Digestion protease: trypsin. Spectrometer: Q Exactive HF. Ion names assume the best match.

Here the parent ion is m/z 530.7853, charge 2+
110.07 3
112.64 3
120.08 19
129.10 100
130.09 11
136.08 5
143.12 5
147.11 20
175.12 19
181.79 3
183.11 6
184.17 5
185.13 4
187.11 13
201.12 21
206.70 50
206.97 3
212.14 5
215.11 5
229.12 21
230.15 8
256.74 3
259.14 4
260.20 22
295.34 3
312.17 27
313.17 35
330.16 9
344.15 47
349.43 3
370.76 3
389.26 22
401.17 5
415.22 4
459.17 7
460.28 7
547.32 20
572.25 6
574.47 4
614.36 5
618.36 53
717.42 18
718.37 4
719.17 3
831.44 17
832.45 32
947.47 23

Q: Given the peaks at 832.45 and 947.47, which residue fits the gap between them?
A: The two peaks differ by 115.02; this matches aspartate (D), residue mass 115.03.

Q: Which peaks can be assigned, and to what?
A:
- y(1), 175.12
- y(4), 460.28
- y(5), 547.32
- y(6), 618.36
- y(7), 717.42
- y(8), 832.45
- y(9), 947.47
- b(2), 229.12
- b(3), 344.15
- y(2)-NH3, 259.14
- a(2), 201.12
- int. DDVA, 401.17

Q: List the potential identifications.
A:
  IDDVASAITR (prob. 99%)

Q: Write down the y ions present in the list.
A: y1, y4, y5, y6, y7, y8 and y9.

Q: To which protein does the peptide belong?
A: Large ribosomal subunit protein eL19 (rpl19e, Q8U016), residues 29 to 38.

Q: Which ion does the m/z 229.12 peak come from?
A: At m/z 229.12 the ion is b(2), which denotes the first 2 residues (ID), charge 1+.

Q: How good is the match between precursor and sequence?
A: That is an error of 0.0 ppm, since the calculated m/z is 530.7853.